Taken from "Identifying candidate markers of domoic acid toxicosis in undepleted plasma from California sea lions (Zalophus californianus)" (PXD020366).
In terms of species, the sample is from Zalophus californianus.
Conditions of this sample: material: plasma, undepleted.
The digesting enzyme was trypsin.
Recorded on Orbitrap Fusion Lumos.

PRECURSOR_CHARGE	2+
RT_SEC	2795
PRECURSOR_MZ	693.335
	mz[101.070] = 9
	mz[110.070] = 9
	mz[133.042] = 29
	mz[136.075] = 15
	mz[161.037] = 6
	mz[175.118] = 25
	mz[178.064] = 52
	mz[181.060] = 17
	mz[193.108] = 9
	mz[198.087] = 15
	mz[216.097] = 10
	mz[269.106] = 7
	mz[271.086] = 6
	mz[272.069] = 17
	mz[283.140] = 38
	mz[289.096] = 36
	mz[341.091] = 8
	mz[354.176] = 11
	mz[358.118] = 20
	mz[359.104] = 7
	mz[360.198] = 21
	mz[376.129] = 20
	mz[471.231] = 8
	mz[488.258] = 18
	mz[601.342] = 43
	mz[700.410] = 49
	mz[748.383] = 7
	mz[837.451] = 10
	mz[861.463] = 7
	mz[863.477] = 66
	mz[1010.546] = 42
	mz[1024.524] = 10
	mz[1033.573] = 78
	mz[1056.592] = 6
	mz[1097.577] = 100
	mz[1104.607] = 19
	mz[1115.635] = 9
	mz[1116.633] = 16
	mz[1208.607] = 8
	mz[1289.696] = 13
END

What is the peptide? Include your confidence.
C[Carbamidomethyl]QSFYVLQGQR (confident)

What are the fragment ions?
y9 = 1097.577, y7 = 863.477, y6 = 700.410, y5 = 601.342, y8 = 1010.546, b2 = 289.096, a1 = 133.042, y1 = 175.118, y3 = 360.198, b3 = 376.129, b3-H2O = 358.118, y4 = 488.258, b2-NH3 = 272.069, Imm-Y = 136.075, internal QS-H2O = 198.087, internal QS = 216.097, Imm-Q = 101.070, y10-NH3 = 1208.607, y4-NH3 = 471.231, b3-NH3 = 359.104, b2-H2O = 271.086

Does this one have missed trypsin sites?
The peptide contains none.

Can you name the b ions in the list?
b2 and b3.

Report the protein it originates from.
Complement factor H isoform X1 (CFH, A0A6P9ETT6), residues 858 to 868.